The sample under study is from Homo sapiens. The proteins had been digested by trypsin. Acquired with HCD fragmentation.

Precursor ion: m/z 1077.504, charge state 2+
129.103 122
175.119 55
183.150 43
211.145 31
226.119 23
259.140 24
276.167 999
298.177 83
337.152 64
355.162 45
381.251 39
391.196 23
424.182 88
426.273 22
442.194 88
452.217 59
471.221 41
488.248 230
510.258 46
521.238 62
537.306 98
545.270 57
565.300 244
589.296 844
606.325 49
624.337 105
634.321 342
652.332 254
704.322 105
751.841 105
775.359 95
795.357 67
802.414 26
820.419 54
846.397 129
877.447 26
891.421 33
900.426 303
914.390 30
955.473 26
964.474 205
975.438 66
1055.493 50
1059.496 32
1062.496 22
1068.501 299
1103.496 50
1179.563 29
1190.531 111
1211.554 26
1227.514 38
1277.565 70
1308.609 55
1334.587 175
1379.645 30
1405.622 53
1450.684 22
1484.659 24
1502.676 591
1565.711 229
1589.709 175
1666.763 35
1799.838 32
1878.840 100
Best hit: (pyro)-QDKPLSPAGSSQEAADTPDTR
Posterior probability: 0.99
Modified residues: cyclisation to pyroglutamate on the N-terminus | Formula: C88H140N26O37 | Source protein: Probable splicing factor YJU2B (YJU2B, P13994) | Residues: 357-377 | Observed mass: 2152.993 Da
Marked peaks:
175.119: y1
183.150: internal PL-CO
211.145: internal PL
226.119: internal PAG
259.140: y2-NH3
276.167: y2
298.177: internal PLS
337.152: b3-H2O
355.162: b3
391.196: y3
426.273: internal KPLS
452.217: b4
471.221: y4-NH3
488.248: y4
537.306: a5
565.300: b5
589.296: y5
624.337: a6
634.321: b6-H2O
652.332: b6
704.322: y6
751.841: y15++
775.359: y7
795.357: y16++
802.414: b8-H2O
820.419: b8
846.397: y8
877.447: b9
891.421: y18-H2O++
900.426: y18++
955.473: y19-H2O++
964.474: b10
975.438: y9
1068.501: prec-H2O++
1103.496: y10
1179.563: b12
1190.531: y11
1277.565: y12
1308.609: b13
1334.587: y13
1379.645: b14
1405.622: y14
1450.684: b15
1484.659: y15-H2O
1502.676: y15
1565.711: b16
1589.709: y16
1666.763: b17
1799.838: y18
1878.840: b19